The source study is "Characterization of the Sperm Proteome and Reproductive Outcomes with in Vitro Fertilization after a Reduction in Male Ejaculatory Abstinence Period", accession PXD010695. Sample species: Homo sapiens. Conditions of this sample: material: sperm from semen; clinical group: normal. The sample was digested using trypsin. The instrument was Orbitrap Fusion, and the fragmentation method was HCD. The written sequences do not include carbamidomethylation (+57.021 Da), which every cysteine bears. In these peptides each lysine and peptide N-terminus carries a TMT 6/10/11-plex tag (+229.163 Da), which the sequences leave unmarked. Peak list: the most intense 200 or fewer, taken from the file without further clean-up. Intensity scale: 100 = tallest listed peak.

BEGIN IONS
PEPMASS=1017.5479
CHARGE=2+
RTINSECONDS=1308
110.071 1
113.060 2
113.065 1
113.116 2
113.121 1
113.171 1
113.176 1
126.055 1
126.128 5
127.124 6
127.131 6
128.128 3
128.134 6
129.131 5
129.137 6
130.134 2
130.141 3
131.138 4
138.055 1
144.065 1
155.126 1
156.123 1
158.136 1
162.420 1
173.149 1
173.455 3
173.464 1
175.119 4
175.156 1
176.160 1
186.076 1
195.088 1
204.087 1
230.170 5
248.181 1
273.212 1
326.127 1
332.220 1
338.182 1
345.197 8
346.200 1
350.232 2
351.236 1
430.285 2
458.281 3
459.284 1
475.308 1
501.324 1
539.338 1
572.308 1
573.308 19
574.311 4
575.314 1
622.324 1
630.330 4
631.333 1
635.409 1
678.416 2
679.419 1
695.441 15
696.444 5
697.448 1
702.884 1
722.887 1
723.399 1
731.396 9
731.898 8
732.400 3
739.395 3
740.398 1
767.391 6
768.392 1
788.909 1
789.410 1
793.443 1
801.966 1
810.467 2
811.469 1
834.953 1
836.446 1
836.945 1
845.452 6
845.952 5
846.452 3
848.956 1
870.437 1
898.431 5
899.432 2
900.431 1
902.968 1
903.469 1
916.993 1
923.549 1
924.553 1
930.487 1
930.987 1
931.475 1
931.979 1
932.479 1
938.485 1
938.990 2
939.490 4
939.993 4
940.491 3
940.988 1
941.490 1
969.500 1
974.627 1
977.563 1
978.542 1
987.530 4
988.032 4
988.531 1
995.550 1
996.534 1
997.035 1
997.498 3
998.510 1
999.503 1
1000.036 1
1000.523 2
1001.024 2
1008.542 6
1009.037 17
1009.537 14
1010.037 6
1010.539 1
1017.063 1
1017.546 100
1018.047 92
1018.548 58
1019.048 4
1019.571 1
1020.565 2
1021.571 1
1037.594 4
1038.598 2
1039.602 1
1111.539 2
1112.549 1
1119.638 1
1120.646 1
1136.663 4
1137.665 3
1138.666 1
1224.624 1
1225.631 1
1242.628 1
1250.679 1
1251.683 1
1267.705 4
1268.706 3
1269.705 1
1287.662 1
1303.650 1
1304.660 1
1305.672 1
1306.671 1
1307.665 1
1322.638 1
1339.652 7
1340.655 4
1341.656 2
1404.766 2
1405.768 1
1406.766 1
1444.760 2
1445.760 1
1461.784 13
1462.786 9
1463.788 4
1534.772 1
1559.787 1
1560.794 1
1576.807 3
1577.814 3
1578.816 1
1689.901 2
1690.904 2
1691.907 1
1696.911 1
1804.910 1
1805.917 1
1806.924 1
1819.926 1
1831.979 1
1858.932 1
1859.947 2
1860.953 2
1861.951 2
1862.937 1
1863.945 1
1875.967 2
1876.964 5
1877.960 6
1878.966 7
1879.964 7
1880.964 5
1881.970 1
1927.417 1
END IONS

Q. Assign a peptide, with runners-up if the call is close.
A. DIDGHMVNLDKYR
Reliability: 99%

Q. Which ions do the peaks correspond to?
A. 175.119 -> y1, 338.182 -> y2, 695.441 -> y3, 810.467 -> y4, 923.549 -> y5, 1037.594 -> y6, 1136.663 -> y7, 1267.705 -> y8, 1404.766 -> y9, 702.884 -> y9^2, 1461.784 -> y10, 731.396 -> y10^2, 1576.807 -> y11, 788.909 -> y11^2, 1689.901 -> y12, 845.452 -> y12^2, 345.197 -> b1, 458.281 -> b2, 573.308 -> b3, 630.330 -> b4, 767.391 -> b5, 898.431 -> b6, 997.498 -> b7, 1111.539 -> b8, 1224.624 -> b9, 1339.652 -> b10, 1696.911 -> b11, 848.956 -> b11^2, 930.487 -> b12^2, 678.416 -> y3-17, 793.443 -> y4-17, 1020.565 -> y6-17, 1119.638 -> y7-17, 1250.679 -> y8-17, 1444.760 -> y10-17, 722.887 -> y10-17^2, 1559.787 -> y11-17, 836.446 -> y12-18^2, 836.945 -> y12-17^2, 430.285 -> a2, 739.395 -> a5, 870.437 -> a6, 969.500 -> a7, 1008.542 -> parent-18^2, 1009.037 -> parent-17^2, 1017.546 -> parent^2, 195.088 -> internal GH, 326.127 -> internal GHM, 110.071 -> immonium H, 230.170 -> whole tag, 126.128 -> tag reporter, 127.124 -> tag reporter, 127.131 -> tag reporter, 128.128 -> tag reporter, 128.134 -> tag reporter, 129.131 -> tag reporter, 129.137 -> tag reporter, 130.134 -> tag reporter, 130.141 -> tag reporter, 131.138 -> tag reporter, 346.200 -> b1 M+1, 459.284 -> b2 M+1, 574.311 -> b3 M+1, 575.314 -> b3 M+2, 631.333 -> b4 M+1, 679.419 -> y3-17 M+1, 696.444 -> y3 M+1, 697.448 -> y3 M+2, 731.898 -> y10^2 M+1, 732.400 -> y10^2 M+2, 740.398 -> a5 M+1, 768.392 -> b5 M+1, 789.410 -> y11^2 M+1, 811.469 -> y4 M+1, 845.952 -> y12^2 M+1, 846.452 -> y12^2 M+2, 899.432 -> b6 M+1, 900.431 -> b6 M+2, 924.553 -> y5 M+1, 930.987 -> b12^2 M+1, 998.510 -> b7 M+1, 1009.537 -> parent-17^2 M+1, 1010.037 -> parent-17^2 M+2, 1010.539 -> parent-17^2 M+3, 1018.047 -> parent^2 M+1, 1018.548 -> parent^2 M+2, 1019.048 -> parent^2 M+3, 1021.571 -> y6-17 M+1, 1038.598 -> y6 M+1, 1039.602 -> y6 M+2, 1112.549 -> b8 M+1, 1120.646 -> y7-17 M+1, 1137.665 -> y7 M+1, 1138.666 -> y7 M+2, 1225.631 -> b9 M+1, 1251.683 -> y8-17 M+1, 1268.706 -> y8 M+1, 1269.705 -> y8 M+2, 1340.655 -> b10 M+1, 1341.656 -> b10 M+2, 1405.768 -> y9 M+1, 1406.766 -> y9 M+2, 1445.760 -> y10-17 M+1, 1462.786 -> y10 M+1, 1463.788 -> y10 M+2, 1560.794 -> y11-17 M+1, 1577.814 -> y11 M+1, 1578.816 -> y11 M+2, 1690.904 -> y12 M+1, 1691.907 -> y12 M+2